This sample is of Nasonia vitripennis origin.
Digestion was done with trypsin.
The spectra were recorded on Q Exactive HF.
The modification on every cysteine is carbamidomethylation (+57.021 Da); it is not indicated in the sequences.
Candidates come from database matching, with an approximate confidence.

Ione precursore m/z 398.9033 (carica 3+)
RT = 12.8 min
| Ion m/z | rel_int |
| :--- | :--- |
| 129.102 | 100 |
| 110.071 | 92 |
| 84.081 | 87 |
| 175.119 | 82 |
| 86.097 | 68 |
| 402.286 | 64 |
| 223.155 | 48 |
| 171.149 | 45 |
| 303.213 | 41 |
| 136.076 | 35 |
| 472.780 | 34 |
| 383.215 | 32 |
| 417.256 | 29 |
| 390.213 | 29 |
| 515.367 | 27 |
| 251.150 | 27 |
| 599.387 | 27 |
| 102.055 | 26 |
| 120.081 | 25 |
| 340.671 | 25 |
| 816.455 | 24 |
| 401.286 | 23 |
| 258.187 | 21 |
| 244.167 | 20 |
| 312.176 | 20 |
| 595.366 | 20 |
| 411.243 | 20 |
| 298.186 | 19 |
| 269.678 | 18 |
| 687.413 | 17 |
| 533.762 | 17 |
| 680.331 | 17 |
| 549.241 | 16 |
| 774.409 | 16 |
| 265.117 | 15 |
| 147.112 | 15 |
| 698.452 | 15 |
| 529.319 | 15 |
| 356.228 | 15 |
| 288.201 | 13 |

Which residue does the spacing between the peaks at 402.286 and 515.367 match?
Gap of 113.081 observed, consistent with residue mass 113.084 for leucine or isoleucine (L/I).

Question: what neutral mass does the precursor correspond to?
1193.688 Da, calculated as (m/z − 1.00728) × 3.

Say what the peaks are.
[(110.071, "immonium H"), (84.081, "immonium K-NH3"), (175.119, "y1"), (86.097, "immonium L/I"), (402.286, "y3"), (223.155, "a2"), (303.213, "y2"), (472.780, "y8^2"), (515.367, "y4"), (251.150, "b2"), (102.055, "immonium E"), (340.671, "b6^2"), (816.455, "y7"), (258.187, "y4^2"), (687.413, "y6"), (680.331, "b6"), (529.319, "y9^2")]

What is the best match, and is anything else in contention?
HIKEGDIVKR (0.99)

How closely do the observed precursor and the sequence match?
Using the theoretical m/z of 398.9033, one obtains an error of 0.0 ppm.

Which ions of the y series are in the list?
y1, y2, y3, y4, y6, y7, y8 and y9.